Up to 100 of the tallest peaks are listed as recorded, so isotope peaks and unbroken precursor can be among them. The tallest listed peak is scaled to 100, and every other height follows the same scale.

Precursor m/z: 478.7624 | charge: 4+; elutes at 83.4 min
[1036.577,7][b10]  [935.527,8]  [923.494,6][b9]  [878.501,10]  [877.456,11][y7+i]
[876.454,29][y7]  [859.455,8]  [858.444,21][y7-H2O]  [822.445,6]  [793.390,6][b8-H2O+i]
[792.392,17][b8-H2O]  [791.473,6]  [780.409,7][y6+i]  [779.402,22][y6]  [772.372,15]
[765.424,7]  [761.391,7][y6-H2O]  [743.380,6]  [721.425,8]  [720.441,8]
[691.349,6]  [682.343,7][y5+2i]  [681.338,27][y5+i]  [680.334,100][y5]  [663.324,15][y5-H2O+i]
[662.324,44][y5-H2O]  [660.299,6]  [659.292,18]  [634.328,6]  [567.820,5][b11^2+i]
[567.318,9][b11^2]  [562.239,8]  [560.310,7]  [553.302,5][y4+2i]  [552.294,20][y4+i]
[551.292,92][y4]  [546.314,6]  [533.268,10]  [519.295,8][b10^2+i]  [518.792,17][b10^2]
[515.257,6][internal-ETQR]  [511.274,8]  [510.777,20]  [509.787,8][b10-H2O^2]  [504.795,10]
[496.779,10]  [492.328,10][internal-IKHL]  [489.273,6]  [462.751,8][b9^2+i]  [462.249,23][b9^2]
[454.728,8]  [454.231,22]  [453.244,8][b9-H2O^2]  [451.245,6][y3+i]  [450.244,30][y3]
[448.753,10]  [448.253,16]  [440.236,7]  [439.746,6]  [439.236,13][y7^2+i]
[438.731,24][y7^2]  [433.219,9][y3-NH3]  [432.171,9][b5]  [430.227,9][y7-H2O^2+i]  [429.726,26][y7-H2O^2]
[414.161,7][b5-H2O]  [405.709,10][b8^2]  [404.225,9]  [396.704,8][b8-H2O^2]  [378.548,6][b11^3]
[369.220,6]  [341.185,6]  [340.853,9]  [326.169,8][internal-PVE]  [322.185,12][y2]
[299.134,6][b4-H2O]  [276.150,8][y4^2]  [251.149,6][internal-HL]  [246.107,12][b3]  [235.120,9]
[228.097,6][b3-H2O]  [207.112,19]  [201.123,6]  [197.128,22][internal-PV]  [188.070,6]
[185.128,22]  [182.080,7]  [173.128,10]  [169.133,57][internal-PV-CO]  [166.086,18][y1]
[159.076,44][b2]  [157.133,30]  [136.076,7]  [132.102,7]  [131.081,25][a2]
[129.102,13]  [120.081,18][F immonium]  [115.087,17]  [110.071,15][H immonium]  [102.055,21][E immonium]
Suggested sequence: TGSADIKHLLPVETQRF, 99%
Modified residues: none | Chemical formula: C85H138N24O26 | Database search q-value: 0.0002 | From protein: Cytoplasmic dynein 1 heavy chain 1 (DYNC1H1, Q14204) | Organism: Homo sapiens | Neutral mass: 1911.020 Da | Residues whose order the peaks leave open: T1-G2, A4-D5, I6-H8

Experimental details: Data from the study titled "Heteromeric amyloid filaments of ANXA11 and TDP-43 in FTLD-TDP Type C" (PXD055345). The sample under study is from Homo sapiens. Sarkosyl-insoluble filaments, HFIP disassembly, urea, reduction/alkylation, chymotrypsin digestion, STAGE-tip fractionation (5-60% MeCN), nanoLC C18, Q Exactive Plus, DDA top15. Experimental condition: material: prefrontal cortex, sarkosyl-insoluble filament extract; clinical group: FTLD-TDP type C; extract: sarkosyl-insoluble, chymotrypsin digest; fraction: 1. Enzymatic digestion was performed using chymotrypsin. Acquisition details: instrument Q Exactive Plus, fragmentation HCD.